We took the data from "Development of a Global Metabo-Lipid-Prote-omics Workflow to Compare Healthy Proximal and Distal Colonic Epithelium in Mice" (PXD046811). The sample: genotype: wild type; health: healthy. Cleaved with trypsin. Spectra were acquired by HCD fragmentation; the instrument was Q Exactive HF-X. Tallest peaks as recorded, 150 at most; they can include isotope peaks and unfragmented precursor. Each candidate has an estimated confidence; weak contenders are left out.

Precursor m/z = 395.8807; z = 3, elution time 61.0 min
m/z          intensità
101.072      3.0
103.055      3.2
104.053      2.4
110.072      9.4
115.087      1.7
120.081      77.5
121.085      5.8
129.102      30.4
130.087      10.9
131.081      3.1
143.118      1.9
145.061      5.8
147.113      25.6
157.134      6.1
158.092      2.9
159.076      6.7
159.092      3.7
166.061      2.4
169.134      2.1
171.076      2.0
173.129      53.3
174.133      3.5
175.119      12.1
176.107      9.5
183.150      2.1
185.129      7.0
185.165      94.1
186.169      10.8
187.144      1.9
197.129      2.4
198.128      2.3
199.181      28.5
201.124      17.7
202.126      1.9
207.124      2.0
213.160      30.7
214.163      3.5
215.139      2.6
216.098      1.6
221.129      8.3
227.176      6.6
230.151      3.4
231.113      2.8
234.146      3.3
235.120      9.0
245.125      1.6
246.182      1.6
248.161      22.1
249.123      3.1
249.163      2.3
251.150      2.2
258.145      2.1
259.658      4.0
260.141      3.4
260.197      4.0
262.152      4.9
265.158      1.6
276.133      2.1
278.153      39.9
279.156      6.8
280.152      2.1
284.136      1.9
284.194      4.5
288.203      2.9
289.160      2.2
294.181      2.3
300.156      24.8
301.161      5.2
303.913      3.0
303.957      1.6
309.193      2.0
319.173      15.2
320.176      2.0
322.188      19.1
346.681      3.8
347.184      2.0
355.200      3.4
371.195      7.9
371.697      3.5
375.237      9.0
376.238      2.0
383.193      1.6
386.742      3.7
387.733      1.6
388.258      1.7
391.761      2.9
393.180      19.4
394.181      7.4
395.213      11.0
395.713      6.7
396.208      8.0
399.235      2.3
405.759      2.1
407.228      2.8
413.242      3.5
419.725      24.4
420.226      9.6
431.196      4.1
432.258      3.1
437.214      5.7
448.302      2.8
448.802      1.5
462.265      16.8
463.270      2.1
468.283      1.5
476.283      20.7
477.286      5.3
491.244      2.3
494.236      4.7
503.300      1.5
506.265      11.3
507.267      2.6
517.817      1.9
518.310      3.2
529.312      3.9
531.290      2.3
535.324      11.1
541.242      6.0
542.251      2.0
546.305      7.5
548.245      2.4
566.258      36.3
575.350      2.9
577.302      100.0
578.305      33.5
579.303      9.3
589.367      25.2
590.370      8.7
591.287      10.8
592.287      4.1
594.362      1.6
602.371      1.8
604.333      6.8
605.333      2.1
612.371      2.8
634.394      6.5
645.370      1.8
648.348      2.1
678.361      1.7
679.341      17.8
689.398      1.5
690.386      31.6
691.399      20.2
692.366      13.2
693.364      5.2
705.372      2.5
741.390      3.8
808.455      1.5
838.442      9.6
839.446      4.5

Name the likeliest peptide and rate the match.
{"FTVPHLQDTK": 0.99}

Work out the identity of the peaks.
120.081: imm F | 129.102: y1-H2O | 147.113: y1 | 419.725: y7²⁺ | 248.161: y2 | 130.087: y1-NH3 | 838.442: y7 | 420.226: y7²⁺ isotope | 110.072: imm H | 221.129: a2 | 371.195: y6²⁺ | 604.333: y5 | 121.085: imm F isotope | 839.446: y7 isotope | 741.390: y6 | 371.697: y6²⁺ isotope | 230.151: y2-H2O | 249.123: b2 | 101.072: imm Q | 231.113: b2-H2O | 491.244: y4 | 249.163: y2 isotope | 280.152: y7³⁺ | 605.333: y5 isotope
Likely co-fragmented peptide: VLAIDMK [z=2] - 213.160: b2 | 278.153: y2 | 284.194: b3 | 393.180: y3 | 506.265: y4 | 577.302: y5 | 690.386: y6